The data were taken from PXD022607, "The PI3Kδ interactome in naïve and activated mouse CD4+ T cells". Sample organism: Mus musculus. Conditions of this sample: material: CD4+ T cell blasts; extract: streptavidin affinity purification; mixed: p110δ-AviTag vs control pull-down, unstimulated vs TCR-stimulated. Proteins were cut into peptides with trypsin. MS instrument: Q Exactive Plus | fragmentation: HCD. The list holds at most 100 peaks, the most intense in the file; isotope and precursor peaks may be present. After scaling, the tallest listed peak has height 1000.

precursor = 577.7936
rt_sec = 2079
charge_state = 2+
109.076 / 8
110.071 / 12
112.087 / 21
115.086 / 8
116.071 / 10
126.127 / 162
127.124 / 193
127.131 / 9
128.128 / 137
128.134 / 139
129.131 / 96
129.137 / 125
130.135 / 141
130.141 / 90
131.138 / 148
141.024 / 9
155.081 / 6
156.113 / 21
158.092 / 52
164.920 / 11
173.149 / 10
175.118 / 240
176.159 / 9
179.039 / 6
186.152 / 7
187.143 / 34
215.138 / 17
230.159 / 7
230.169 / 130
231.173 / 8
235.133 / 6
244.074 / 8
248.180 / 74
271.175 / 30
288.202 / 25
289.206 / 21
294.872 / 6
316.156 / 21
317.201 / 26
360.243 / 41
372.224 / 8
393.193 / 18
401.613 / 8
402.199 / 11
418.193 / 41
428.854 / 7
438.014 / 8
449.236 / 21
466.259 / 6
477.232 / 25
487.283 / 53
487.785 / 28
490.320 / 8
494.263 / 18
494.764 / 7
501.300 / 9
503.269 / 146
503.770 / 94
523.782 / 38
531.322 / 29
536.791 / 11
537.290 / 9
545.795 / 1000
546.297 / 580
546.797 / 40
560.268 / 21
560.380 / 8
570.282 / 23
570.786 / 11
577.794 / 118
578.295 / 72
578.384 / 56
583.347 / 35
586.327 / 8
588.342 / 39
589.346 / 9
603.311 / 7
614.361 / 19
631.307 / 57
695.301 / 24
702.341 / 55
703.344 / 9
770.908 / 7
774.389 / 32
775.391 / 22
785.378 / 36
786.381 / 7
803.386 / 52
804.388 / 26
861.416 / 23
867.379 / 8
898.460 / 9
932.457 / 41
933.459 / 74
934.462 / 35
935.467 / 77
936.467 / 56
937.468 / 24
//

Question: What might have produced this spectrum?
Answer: (+229.16)-SC(+57.02)M(+15.99)AATLR
Confidence in the match: high, 99%

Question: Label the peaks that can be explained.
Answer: 175.118 [y1 +R], 288.202 [y2 +L], 531.322 [y5 +AAT], 317.201 [b1 +(+229.16)-S], 477.232 [b2 +C(+57.02)], 695.301 [b4 +M(+15.99)A], 867.379 [b6 +AT], 158.092 [y1-NH3], 271.175 [y2-NH3], 372.224 [y3-NH3], 614.361 [y6-CH4SO], 774.389 [y7-CH4SO], 560.268 [b3-CH4SO], 631.307 [b4-CH4SO], 702.341 [b5-CH4SO], 803.386 [b6-CH4SO], 449.236 [a2], 545.795 [precursor-CH4SO++], 577.794 [precursor++], 112.087 [immonium R-NH3], 230.169 [tag ion], 126.127 [tag reporter], 127.124 [tag reporter], 127.131 [tag reporter], 128.128 [tag reporter], 128.134 [tag reporter], 129.131 [tag reporter], 129.137 [tag reporter], 130.135 [tag reporter], 130.141 [tag reporter], 131.138 [tag reporter], 231.173 [tag ion 13C], 546.297 [precursor-CH4SO++ 13C], 546.797 [precursor-CH4SO++ 13C2], 578.295 [precursor++ 13C], 703.344 [b5-CH4SO 13C], 775.391 [y7-CH4SO 13C], 804.388 [b6-CH4SO 13C]

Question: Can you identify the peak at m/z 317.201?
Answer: m/z 317.201 is b1: the first residue (S), charge 1+.

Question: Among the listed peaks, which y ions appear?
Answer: y1, y2 and y5.

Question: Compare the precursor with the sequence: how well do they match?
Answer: Taking 577.7966 as the calculated m/z, the error equals -5.2 ppm.

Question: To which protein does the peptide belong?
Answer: Nuclear RNA export factor 1 (Nxf1, Q99JX7), residues 250 to 257.